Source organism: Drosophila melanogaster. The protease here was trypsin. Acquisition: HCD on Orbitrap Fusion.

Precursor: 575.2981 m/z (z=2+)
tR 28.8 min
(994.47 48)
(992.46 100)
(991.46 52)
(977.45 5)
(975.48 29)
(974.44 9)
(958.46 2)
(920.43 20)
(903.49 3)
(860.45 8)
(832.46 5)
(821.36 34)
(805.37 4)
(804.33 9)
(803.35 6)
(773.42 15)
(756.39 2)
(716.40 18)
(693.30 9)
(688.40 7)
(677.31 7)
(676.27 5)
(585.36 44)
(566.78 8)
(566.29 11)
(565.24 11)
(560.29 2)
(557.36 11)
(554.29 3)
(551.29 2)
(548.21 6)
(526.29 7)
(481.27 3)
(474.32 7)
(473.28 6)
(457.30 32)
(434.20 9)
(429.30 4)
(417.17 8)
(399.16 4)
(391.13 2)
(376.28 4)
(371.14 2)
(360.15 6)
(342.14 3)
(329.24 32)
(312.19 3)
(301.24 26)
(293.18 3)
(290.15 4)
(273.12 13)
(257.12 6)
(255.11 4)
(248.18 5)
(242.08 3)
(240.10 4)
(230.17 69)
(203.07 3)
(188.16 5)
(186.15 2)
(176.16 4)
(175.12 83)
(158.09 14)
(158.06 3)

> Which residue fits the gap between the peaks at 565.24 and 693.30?
It works out to 128.06, which fits glutamine (Q) (residue mass 128.06).

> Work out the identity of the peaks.
175.12 is y1 +R, 290.15 is y2 +D, 434.20 is y4 +GS, 565.24 is y5 +M, 693.30 is y6 +Q, 821.36 is y7 +Q, 329.24 is b1 +(+229.16)-V, 457.30 is b2 +Q, 585.36 is b3 +Q, 716.40 is b4 +M, 773.42 is b5 +G, 860.45 is b6 +S, 975.48 is b7 +D, 158.09 is y1-17, 273.12 is y2-17, 360.15 is y3-17, 417.17 is y4-17, 548.21 is y5-17, 676.27 is y6-17, 803.35 is y7-18, 804.33 is y7-17, 756.39 is b5-17, 958.46 is b7-17, 301.24 is a1, 429.30 is a2, 557.36 is a3, 688.40 is a4, 832.46 is a6, 566.29 is precursor-18^2, 566.78 is precursor-17^2, 203.07 is internal SD, 257.12 is internal QQ, 391.13 is internal MGSD, 230.17 is cleaved tag

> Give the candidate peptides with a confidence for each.
1) (+229.16)-VQQMGSDR (prob. 99%)